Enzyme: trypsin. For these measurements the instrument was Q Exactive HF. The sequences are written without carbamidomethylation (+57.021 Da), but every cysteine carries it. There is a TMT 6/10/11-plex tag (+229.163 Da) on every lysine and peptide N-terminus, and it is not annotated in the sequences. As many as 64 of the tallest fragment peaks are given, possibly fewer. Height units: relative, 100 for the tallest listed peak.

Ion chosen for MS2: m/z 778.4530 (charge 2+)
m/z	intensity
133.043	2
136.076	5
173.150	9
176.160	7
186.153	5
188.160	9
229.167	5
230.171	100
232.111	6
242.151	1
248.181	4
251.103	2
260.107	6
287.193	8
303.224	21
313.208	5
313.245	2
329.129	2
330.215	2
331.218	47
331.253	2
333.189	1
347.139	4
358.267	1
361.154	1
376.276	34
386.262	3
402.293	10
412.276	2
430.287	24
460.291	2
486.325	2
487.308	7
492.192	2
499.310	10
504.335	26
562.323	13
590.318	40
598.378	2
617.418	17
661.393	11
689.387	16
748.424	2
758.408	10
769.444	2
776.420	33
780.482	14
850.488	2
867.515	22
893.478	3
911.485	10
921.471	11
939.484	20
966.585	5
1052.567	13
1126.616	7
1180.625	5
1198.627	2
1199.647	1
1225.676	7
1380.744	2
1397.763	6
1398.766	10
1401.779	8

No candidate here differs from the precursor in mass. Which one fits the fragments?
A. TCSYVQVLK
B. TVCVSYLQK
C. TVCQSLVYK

Candidate B, TVCVSYLQK. Tally of matched b and y ions: 4 for A, 16 for B and 8 for C.

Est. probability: 99%
Annotated peaks:
immonium C(cam): 133.043
immonium Y: 136.076
whole tag: 230.171
int(VC-CO): 232.111
int(LQ): 242.151
int(SY): 251.103
int(VC): 260.107
a1: 303.224
int(CVS-H2O): 329.129
b1: 331.218
int(CVS): 347.139
y1-H2O: 358.267
y1: 376.276
a2: 402.293
b2-H2O: 412.276
b2: 430.287
y2-H2O: 486.325
y2-NH3: 487.308
y2: 504.335
a3: 562.323
b3: 590.318
y3: 617.418
a4: 661.393
b4: 689.387
a5: 748.424
b5-H2O: 758.408
precursor-H2O++: 769.444
b5: 776.420
y4: 780.482
y5-NH3: 850.488
y5: 867.515
a6: 911.485
b6-H2O: 921.471
b6: 939.484
y6: 966.585
b7: 1052.567
y7: 1126.616
b8: 1180.625
y8: 1225.676